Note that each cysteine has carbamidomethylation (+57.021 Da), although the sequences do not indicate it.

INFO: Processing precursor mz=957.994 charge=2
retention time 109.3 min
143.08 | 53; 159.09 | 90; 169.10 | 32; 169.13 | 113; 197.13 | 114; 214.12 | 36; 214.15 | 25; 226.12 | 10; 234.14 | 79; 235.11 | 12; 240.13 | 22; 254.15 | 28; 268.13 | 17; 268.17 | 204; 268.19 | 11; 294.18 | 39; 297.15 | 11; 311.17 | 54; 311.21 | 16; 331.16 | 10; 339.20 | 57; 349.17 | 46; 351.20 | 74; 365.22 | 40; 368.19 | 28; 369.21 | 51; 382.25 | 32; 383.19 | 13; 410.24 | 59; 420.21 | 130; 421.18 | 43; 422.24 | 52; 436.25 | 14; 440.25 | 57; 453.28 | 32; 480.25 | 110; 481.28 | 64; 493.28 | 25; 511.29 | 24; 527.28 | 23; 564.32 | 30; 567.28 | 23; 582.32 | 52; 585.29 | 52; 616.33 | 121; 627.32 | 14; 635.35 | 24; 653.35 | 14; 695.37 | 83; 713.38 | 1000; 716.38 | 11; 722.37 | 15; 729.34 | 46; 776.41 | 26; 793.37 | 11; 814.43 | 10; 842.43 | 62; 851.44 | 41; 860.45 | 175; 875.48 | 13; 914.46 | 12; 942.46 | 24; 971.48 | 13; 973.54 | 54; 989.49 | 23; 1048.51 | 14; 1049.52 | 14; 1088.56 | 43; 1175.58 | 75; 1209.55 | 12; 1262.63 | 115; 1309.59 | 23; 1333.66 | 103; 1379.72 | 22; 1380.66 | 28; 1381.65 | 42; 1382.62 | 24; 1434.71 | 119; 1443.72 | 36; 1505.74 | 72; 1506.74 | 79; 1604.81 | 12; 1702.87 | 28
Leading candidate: AAAPVATASSDIFPPVADSK, very strong, 99%
PTMs: none; Chemical formula: C85H135N21O29; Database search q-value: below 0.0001; Protein match: Dihydrolipoamide acetyltransferase component of pyruvate dehydrogenase complex (B9G79_14600, A0A1Z3NB79); Residues: 225-244; Observed mass: 1913.973 Da
Fragment ions:
y7	713.38
APV internal	268.17
y8	860.45
y4	420.21
y6	616.33
y14	1434.71
y12	1262.63
PV internal	197.13
PV-CO internal	169.13
PPVAD internal	480.25
y13	1333.66
y7-H2O	695.37
y15 isotope	1506.74
y2	234.14
y11	1175.58
y15	1505.74
b6	481.28
b5	410.24
PVATA internal	440.25
AAPV internal	339.20
b4	311.17
y9	973.54
b2	143.08
b7	582.32
PVAT internal	369.21
y3	349.17
y10	1088.56
y17^2	851.44
PPVA internal	365.22
PPV internal	294.18
b3	214.12
a6	453.28
AP internal	169.10
a5	382.25
b7-H2O	564.32
b8-H2O	635.35
b11	942.46
PVATAS internal	527.28
AAP internal	240.13
b8	653.35
PVAD internal	383.19
a11	914.46
y16	1604.81
y3-H2O	331.16

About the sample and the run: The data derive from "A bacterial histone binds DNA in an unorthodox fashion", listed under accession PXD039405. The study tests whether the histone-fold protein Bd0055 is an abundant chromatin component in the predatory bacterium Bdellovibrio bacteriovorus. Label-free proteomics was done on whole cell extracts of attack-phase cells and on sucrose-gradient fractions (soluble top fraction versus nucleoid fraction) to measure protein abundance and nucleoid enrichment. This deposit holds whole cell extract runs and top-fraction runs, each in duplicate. Sample conditions: organism: Bdellovibrio bacteriovorus; material: cells; extract: whole cell extract; method: Q Exactive, HCD, 120 min gradient. Digestion: trypsin. The fragmentation method was HCD.